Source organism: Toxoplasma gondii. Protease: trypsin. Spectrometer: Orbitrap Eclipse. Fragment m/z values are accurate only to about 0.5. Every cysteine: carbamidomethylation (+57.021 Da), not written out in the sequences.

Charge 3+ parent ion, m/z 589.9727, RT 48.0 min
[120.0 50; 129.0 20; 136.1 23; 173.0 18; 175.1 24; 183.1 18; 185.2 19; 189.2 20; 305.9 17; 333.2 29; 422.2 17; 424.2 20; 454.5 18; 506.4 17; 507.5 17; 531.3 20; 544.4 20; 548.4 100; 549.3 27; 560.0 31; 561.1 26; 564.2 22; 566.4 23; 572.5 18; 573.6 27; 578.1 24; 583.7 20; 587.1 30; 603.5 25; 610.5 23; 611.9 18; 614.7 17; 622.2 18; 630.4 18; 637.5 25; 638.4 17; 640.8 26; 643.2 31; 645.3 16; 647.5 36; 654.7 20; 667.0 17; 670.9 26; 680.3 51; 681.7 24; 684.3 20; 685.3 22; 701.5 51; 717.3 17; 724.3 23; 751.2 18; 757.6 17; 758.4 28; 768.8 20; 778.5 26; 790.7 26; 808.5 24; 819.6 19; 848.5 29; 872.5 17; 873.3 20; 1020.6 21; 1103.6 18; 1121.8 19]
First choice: KPQYALFGDTVNTASR [fairly confident]
Formula: C78H122N22O25; Error: +0.6 ppm; Intensity explained: 29%; Bonds covered: 7 of 15; Taxon: Toxoplasma gondii; Precursor neutral mass: 1766.896 Da; Residues the ladder does not order: K1-L6, G8-D9, N12-T13, A14-S15
Identified fragments: y5 (548.4), b6 (701.5), immonium F (120.0), y6 (647.5), y3 (333.2), b7 (848.5), y5 iso1 (549.3), y1 (175.1), immonium Y (136.1), b9 (1020.6), y5-NH3 (531.3), y6-NH3 (630.4), b10-H2O (1103.6)